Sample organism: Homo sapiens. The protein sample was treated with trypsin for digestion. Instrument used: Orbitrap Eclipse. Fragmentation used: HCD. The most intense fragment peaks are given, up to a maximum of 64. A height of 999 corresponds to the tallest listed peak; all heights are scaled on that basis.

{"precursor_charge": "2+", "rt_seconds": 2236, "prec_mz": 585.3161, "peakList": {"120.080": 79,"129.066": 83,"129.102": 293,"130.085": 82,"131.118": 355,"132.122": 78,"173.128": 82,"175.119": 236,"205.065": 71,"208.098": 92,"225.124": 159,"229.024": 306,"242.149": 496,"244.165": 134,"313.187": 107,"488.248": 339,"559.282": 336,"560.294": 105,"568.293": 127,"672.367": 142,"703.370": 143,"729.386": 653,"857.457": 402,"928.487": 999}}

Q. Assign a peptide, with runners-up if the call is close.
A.
  LQAQGLAPSER (99%)

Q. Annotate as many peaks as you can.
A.
175.119 → y1 +R
488.248 → y4 +PSE
559.282 → y5 +A
672.367 → y6 +L
729.386 → y7 +G
857.457 → y8 +Q
928.487 → y9 +A
242.149 → b2 +LQ
313.187 → b3 +A
225.124 → b2-NH3

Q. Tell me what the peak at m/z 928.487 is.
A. Peak at m/z 928.487, assigned y9: the last 9 residues (AQGLAPSER), charge 1+.

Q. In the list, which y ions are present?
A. y1, y4, y5, y6, y7, y8 and y9.

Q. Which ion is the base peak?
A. That's y9 at m/z 928.487, in other words the last 9 residues (AQGLAPSER), charge 1+.